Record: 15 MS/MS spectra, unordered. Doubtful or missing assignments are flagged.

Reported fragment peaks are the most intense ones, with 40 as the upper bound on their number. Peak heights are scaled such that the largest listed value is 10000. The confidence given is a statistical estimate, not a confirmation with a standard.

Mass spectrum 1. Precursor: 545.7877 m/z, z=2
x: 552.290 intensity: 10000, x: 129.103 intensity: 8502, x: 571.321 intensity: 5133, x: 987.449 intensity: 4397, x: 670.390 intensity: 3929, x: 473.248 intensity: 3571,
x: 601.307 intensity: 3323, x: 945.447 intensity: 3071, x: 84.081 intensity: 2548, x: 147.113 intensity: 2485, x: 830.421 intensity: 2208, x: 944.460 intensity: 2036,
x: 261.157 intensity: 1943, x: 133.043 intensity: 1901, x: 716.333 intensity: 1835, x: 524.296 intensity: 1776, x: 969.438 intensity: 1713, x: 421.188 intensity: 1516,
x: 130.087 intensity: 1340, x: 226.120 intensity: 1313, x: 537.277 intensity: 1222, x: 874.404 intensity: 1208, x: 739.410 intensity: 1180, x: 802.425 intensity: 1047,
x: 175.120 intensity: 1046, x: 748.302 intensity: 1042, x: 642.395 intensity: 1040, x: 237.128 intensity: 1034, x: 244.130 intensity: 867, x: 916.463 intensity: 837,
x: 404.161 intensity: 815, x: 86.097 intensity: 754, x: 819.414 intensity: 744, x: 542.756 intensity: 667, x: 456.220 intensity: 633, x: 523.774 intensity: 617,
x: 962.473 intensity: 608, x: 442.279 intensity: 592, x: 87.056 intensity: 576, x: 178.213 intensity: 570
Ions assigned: {"y1 +K": 147.11, "y2 +N": 261.16, "y8": 962.47, "b2 +KD": 244.13, "b7": 830.42, "b8 +N": 944.46, "y1-H2O": 129.10, "y1-NH3": 130.09, "y8-NH3": 945.45, "b2-H2O": 226.12, "a7": 802.43, "a8": 916.46, "parent-NH3^2": 537.28, "imm. K-NH3": 84.08, "imm. L/I": 86.10, "imm. N": 87.06}
Rank 1: KDN[+0.9840]LEKTNK, probability 60%; KDNLEKTN[+0.9840]K, probability 25%
Same sequence; the site is what is uncertain.
Neutral mass: 1089.561 Da

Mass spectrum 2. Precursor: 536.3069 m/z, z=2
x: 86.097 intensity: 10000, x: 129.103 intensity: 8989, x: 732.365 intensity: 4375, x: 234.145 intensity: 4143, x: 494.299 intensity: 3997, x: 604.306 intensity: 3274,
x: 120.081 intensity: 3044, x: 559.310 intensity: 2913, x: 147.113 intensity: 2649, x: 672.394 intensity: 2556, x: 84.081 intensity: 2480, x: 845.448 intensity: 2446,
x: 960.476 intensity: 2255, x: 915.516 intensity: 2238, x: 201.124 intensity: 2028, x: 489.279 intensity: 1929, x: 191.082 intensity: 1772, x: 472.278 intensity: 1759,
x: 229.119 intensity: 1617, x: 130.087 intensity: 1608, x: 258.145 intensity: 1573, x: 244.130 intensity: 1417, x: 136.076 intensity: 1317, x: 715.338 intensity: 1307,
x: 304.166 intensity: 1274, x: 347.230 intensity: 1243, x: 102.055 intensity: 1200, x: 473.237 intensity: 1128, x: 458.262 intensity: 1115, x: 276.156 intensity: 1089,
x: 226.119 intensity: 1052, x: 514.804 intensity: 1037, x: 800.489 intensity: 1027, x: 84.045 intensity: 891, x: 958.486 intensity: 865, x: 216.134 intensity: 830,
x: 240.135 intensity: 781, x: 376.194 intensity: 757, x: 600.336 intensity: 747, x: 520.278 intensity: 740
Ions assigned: {"y1 +K": 147.11, "y2 +E": 276.16, "y4 +PV": 472.28, "y5 +S": 559.31, "y6 +I": 672.39, "y7 +K": 800.49, "y8 +D": 915.52, "y8^2": 458.26, "y1-H2O": 129.10, "y1-NH3": 130.09, "y2-H2O": 258.15, "b4-H2O": 494.30, "imm. E-H2O": 84.05, "imm. K-NH3": 84.08, "imm. L/I": 86.10, "imm. E": 102.06}
Rank 1: [+42.0106]-IDKISPVEK at M+1, probability 90%
Neutral mass: 1070.599 Da (M+1 peak) | Residues the ladder does not order: P6-V7

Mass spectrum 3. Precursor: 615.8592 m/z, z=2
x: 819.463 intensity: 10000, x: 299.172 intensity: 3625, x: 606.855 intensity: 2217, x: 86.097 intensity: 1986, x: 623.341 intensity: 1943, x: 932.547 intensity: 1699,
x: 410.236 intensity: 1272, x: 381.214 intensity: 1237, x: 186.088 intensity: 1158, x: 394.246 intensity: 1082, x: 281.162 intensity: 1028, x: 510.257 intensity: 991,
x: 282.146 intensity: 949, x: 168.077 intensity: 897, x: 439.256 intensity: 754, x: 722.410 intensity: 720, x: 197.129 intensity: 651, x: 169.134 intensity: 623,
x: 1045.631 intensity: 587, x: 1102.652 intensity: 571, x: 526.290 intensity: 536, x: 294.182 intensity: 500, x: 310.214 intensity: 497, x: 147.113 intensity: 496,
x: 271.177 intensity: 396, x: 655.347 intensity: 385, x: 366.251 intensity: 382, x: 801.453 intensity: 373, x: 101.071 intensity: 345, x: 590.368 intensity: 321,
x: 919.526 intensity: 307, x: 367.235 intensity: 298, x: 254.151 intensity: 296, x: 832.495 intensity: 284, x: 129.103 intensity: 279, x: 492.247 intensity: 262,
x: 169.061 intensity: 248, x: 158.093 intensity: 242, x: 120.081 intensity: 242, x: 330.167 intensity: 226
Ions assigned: {"y1 +K": 147.11, "y5": 623.34, "y6 +V": 722.41, "y7 +P": 819.46, "y7^2": 410.24, "y8 +I": 932.55, "b3 +[+42.0106]-AGK": 299.17, "y1-H2O": 129.10, "y7-H2O": 801.45, "b3-H2O": 281.16, "b3-NH3": 282.15, "b4-H2O": 394.25, "b6-H2O": 590.37, "a3": 271.18, "parent-H2O^2": 606.86, "int. PV-CO": 169.13, "int. PV": 197.13, "int. IPV": 310.21, "int. TDL": 330.17, "imm. L/I": 86.10, "imm. F": 120.08}
Rank 1: [+42.0106]-AGKIPVFTDLK, probability 98%
Precursor error: +1.5 ppm | Neutral mass: 1229.704 Da | Residues the ladder does not order: A1-K3, F7-L10

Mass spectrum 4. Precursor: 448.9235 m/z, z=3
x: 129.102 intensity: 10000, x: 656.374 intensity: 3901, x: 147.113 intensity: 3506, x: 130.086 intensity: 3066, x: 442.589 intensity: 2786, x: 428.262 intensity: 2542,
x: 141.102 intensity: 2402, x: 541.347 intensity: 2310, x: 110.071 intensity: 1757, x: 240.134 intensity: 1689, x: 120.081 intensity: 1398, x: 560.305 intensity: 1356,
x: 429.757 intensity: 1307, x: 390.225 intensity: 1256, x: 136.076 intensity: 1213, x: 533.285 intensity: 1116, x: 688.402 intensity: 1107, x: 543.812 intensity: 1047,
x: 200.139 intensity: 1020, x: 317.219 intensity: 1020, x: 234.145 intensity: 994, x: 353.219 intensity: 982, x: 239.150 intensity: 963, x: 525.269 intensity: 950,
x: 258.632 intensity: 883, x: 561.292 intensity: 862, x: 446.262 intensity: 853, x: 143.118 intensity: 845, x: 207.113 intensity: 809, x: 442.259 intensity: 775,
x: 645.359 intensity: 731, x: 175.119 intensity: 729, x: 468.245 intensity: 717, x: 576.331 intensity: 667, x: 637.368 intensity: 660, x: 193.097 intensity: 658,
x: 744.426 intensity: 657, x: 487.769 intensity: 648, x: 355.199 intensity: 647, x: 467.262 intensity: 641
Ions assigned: no ion series assigned
Rank 1: none found
Neutral mass: 1343.749 Da

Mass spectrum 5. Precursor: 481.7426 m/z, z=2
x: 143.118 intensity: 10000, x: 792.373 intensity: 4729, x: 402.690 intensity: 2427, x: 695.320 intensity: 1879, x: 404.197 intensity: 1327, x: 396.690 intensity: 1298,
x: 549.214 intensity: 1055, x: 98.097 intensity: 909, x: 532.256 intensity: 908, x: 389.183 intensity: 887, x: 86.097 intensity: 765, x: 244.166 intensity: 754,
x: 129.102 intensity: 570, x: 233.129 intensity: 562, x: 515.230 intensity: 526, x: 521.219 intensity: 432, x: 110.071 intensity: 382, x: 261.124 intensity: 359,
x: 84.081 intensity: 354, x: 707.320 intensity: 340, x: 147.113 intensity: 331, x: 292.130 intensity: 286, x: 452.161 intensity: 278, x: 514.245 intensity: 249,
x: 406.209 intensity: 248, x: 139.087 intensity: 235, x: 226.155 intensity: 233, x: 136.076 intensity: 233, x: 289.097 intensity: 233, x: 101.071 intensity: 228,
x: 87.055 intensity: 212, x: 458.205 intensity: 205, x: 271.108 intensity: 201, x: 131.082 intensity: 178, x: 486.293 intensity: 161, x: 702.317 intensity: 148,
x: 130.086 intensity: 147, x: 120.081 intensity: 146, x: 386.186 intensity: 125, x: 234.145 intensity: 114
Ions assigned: no ion series assigned
Rank 1: no reliable match
Neutral mass: 961.471 Da

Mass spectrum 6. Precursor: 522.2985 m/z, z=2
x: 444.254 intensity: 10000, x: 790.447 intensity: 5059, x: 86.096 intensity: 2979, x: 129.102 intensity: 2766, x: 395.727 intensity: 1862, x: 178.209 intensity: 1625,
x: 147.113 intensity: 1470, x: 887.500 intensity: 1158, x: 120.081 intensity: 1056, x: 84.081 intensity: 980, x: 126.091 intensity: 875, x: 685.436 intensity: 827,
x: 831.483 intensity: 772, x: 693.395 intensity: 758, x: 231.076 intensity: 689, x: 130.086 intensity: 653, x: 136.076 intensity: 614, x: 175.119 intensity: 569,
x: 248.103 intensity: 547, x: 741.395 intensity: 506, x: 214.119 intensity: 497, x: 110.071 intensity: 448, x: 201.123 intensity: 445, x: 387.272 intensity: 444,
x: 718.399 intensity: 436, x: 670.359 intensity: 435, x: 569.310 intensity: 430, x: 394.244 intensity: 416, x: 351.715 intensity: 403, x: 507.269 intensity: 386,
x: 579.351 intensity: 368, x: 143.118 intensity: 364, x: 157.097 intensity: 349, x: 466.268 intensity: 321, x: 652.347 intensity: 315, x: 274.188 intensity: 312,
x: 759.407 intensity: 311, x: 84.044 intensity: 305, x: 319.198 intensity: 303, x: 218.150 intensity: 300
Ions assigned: {"y1 +K": 147.11, "y2 +A": 218.15, "y3 +T": 319.20, "y4 +F": 466.27, "y5 +I": 579.35, "y6 +N": 693.40, "y7 +P": 790.45, "y7^2": 395.73, "y8 +P": 887.50, "y8^2": 444.25, "y1-H2O": 129.10, "y1-NH3": 130.09, "y2-NH3": 201.12, "int. PPNIF": 569.31, "int. PPNIFT": 670.36, "imm. K-NH3": 84.08, "imm. L/I": 86.10, "imm. F": 120.08}
Rank 1: [+42.0106]-IPPNIFTAK at M+1, probability 90%
Neutral mass: 1042.582 Da (M+1 peak) | Residues the ladder does not order: none

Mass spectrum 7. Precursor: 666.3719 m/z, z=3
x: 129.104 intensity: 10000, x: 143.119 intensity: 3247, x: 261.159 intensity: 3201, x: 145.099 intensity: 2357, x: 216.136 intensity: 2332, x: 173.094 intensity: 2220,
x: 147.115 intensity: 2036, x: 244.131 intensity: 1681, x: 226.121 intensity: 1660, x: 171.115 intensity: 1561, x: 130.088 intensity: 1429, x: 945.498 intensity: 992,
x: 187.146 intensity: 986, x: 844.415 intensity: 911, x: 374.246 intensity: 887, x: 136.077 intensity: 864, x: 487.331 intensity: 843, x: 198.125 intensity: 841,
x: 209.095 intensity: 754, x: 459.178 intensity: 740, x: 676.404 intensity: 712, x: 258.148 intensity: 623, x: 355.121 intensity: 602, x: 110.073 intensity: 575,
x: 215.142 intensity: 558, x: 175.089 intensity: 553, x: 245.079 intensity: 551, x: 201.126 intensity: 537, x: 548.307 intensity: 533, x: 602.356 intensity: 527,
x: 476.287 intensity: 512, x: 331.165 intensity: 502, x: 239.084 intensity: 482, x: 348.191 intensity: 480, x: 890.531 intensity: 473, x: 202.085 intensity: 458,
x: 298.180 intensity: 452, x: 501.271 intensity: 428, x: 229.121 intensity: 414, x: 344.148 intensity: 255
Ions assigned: no ion series assigned
Rank 1: not identified
Neutral mass: 1996.094 Da

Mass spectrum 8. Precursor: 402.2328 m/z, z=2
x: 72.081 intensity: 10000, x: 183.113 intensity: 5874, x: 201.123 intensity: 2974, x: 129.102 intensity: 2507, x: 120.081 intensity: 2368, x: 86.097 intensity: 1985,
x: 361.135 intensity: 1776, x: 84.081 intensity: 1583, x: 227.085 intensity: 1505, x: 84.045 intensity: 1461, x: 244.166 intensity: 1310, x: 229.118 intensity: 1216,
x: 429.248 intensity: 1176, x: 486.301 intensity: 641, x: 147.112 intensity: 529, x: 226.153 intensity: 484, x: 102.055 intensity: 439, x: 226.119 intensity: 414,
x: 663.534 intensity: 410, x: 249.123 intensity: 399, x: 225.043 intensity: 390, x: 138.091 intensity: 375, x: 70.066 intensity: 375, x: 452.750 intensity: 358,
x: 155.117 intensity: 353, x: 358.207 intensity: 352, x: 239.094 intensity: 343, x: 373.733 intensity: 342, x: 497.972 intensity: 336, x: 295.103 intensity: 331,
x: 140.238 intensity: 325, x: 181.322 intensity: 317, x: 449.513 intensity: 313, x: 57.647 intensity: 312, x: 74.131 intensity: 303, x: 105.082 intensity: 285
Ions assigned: no ion series assigned
Rank 1: no reliable match
Neutral mass: 802.451 Da

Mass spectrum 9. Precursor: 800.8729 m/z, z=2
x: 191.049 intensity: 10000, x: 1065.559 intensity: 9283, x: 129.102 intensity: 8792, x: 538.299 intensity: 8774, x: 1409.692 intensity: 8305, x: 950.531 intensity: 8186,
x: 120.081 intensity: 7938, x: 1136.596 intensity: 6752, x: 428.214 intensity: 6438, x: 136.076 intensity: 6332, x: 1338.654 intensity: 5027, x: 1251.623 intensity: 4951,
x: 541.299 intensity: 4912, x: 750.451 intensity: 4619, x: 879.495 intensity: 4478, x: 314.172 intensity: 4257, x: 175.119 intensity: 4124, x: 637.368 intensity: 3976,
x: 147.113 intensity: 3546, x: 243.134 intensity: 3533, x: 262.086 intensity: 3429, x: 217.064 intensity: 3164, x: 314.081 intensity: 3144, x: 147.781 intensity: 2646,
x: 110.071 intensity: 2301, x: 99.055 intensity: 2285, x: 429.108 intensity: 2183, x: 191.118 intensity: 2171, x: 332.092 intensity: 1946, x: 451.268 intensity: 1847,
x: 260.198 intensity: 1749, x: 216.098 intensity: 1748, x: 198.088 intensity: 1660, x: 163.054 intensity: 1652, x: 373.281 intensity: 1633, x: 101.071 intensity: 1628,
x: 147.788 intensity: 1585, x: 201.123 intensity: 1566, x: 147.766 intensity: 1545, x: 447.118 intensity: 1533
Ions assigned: {"y1 +R": 175.12, "y3 +YI": 451.27, "y4 +S": 538.30, "y5 +V": 637.37, "y6 +L": 750.45, "y7 +E": 879.50, "y8 +A": 950.53, "y9 +D": 1065.56, "y10 +A": 1136.60, "y11 +D": 1251.62, "y12 +S": 1338.65, "y13 +A": 1409.69, "int. EL": 243.13, "int. AEL": 314.17, "imm. Y": 136.08}
Rank 1: [+42.0106]-M[+15.9949]ASDADAELVSYIR at M+2, probability 99%
Neutral mass: 1599.731 Da (M+2 peak) | Residues the ladder does not order: Y12-I13

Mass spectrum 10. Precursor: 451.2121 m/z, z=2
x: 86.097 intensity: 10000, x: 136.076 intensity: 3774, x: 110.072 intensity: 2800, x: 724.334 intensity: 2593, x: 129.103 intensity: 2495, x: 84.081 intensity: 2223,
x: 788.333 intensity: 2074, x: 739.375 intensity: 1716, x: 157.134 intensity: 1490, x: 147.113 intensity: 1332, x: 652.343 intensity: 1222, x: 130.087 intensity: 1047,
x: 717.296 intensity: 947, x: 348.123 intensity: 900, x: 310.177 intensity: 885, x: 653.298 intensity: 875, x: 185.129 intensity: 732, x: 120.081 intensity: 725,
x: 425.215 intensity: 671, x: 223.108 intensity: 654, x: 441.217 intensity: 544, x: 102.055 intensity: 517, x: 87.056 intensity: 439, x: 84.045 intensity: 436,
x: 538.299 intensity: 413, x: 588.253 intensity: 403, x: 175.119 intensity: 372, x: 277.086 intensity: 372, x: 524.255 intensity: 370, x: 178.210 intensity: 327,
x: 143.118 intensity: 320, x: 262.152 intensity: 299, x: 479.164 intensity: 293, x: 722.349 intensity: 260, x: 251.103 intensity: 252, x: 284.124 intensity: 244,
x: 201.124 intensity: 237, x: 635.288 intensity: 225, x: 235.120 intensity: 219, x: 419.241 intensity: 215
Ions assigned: {"y1 +K": 147.11, "y2 +Y": 310.18, "y3 +M": 441.22, "y4 +M[+15.9949]": 588.25, "y5 +E": 717.30, "y6 +A": 788.33, "b2 +IA": 185.13, "y1-H2O": 129.10, "y1-NH3": 130.09, "y4-CH4SO": 524.26, "y5-CH4SO": 653.30, "y6-CH4SO": 724.33, "a2": 157.13, "int. EM[+15.9949]": 277.09, "int. AEM[+15.9949]": 348.12, "int. AEM[+15.9949]M": 479.16, "imm. E-H2O": 84.05, "imm. K-NH3": 84.08, "imm. L/I": 86.10, "imm. E": 102.06, "imm. Y": 136.08}
Rank 1: IAEM[+15.9949]MYK, probability 95%
Precursor error: +1.3 ppm | Neutral mass: 900.410 Da | Residues the ladder does not order: none

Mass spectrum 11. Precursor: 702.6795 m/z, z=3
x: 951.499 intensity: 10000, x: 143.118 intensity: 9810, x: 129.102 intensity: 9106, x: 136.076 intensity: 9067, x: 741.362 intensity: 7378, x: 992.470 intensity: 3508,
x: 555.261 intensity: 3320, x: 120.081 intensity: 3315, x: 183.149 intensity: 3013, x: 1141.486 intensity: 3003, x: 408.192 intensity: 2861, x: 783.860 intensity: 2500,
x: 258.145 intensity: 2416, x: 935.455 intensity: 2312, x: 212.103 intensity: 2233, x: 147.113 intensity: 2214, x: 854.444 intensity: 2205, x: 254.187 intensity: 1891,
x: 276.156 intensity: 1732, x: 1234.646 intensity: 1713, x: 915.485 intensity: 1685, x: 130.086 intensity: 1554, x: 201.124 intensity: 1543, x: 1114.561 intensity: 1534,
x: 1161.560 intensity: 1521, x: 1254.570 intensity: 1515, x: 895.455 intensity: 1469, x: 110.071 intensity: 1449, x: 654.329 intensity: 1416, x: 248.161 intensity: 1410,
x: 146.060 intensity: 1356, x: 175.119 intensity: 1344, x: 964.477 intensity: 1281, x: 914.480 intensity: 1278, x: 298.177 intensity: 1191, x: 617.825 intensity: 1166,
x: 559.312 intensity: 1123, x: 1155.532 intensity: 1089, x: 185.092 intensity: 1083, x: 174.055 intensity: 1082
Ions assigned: no ion series assigned
Rank 1: unknown
Neutral mass: 2105.017 Da

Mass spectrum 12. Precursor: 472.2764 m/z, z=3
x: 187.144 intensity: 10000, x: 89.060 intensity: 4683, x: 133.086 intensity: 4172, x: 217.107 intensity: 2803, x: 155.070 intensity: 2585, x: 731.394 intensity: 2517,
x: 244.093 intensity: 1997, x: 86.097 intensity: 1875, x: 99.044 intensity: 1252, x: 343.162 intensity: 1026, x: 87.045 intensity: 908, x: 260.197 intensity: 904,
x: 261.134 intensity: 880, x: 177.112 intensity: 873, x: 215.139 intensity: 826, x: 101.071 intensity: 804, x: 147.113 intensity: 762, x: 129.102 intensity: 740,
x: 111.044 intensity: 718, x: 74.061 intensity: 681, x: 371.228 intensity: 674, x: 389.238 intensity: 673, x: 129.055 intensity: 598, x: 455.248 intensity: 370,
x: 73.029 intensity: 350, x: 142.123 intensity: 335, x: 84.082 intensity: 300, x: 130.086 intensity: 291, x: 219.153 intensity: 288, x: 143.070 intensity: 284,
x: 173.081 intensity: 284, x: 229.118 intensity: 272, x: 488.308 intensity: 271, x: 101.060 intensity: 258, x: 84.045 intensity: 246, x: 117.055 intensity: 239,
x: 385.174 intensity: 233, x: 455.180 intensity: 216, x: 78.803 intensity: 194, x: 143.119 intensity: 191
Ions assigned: no ion series assigned
Rank 1: unassigned
Neutral mass: 1413.807 Da

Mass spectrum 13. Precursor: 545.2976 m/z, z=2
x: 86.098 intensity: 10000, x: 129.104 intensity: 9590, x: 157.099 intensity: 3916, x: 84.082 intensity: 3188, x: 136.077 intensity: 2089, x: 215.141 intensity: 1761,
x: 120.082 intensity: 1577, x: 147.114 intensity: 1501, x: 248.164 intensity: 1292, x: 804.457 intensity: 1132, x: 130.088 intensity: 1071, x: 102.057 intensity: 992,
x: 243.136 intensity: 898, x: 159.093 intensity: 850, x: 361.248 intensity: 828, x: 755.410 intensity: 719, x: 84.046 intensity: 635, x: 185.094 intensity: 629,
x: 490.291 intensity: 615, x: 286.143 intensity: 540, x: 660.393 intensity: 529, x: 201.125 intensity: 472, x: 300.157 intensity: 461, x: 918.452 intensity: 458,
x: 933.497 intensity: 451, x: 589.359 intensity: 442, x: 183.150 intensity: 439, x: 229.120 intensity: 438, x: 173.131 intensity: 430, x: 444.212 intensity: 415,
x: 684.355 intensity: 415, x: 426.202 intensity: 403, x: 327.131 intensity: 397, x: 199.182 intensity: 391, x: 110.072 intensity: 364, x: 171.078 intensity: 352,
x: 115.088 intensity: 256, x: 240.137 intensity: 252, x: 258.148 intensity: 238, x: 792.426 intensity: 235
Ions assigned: {"y1 +K": 147.11, "y2 +T": 248.16, "y3 +I": 361.25, "y4 +E": 490.29, "y5 +V": 589.36, "y6 +A": 660.39, "y8 +GS": 804.46, "y9 +E": 933.50, "y1-H2O": 129.10, "y1-NH3": 130.09, "int. SAV-H2O": 240.14, "int. SAV": 258.15, "int. AVE": 300.16, "imm. E-H2O": 84.05, "imm. K-NH3": 84.08, "imm. L/I": 86.10, "imm. E": 102.06}
Rank 1: [+42.0106]-LEGSAVEITK at M+1, probability 99%
Neutral mass: 1088.581 Da (M+1 peak) | Residues the ladder does not order: G3-S4

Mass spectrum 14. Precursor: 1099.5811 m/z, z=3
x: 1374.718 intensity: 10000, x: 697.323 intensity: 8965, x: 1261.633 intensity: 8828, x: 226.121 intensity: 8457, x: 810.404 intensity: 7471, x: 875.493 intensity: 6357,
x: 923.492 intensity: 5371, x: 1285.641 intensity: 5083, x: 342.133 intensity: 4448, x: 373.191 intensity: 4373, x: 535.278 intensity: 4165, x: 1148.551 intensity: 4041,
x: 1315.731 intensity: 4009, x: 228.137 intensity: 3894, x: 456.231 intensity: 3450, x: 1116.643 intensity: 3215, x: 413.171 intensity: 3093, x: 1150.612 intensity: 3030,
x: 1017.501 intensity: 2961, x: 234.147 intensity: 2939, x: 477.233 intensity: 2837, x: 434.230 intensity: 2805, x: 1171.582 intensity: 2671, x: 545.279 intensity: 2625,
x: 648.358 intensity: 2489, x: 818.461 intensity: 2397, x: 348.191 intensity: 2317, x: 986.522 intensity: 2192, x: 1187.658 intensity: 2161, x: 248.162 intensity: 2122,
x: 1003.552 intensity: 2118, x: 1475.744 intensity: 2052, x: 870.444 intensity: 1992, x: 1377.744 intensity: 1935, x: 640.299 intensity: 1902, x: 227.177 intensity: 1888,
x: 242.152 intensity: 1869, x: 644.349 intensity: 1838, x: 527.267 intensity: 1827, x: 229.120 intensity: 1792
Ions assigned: {"y2 +SK": 234.15, "y3 +N": 348.19, "y4 +E": 477.23, "y5 +Y": 640.30, "y6 +G": 697.32, "y7 +L": 810.40, "y8 +I": 923.49, "y10 +NI": 1150.61, "y12 +VQ": 1377.74, "b3 +GIG": 228.14, "b8": 870.44, "b9 +F": 1017.50, "b10 +M": 1148.55, "b11 +L": 1261.63, "b12 +I": 1374.72, "int. PQ": 226.12, "int. LI": 227.18, "int. PQF": 373.19, "int. PQFTA": 545.28, "int. PQFTAV": 644.35}
Rank 1: GIGMVFQHFMLIPQFTAVQNIILGYENSK at M+1, probability 80%; GIGMVFQHFMLIPQ[+0.9840]FTAVQNIILGYENSK, probability 10%
The extra dalton could be deamidation or an isotope peak.
Neutral mass: 3295.721 Da (M+1 peak)

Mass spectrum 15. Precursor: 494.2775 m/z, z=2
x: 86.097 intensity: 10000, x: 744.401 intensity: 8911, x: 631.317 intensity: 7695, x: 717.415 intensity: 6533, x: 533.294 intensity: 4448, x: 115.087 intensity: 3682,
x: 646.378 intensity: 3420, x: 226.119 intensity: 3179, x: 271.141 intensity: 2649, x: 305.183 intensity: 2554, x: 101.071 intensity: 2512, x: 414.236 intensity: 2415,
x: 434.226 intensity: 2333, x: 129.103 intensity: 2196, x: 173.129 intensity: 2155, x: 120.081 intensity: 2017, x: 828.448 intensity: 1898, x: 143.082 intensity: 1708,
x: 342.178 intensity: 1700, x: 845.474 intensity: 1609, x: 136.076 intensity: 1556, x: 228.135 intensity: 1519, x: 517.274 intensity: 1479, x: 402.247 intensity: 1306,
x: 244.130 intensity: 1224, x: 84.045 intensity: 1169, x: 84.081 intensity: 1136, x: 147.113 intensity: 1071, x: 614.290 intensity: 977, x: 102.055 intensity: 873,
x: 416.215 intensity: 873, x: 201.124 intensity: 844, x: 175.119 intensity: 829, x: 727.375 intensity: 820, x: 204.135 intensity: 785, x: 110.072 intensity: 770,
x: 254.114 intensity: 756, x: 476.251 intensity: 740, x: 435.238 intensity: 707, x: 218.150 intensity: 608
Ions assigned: {"y1 +K": 147.11, "y2 +G": 204.14, "y3 +T": 305.18, "y4 +E": 434.23, "y5 +V": 533.29, "y6 +I": 646.38, "y7 +A": 717.42, "y8 +Q": 845.47, "y1-H2O": 129.10, "y4-H2O": 416.22, "y8-NH3": 828.45, "y8-H2O^2": 414.24, "imm. E-H2O": 84.05, "imm. K-NH3": 84.08, "imm. L/I": 86.10, "imm. Q": 101.07, "imm. E": 102.06}
Rank 1: [+42.0106]-VQAIVETGK at M+1, probability 75%; [+42.0106]-VQ[+0.9840]AIVETGK, probability 15%
The extra dalton could be deamidation or an isotope peak.
Neutral mass: 986.540 Da (M+1 peak)

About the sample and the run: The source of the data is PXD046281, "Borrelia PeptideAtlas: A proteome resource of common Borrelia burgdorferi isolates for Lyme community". Sample species: Borreliella burgdorferi.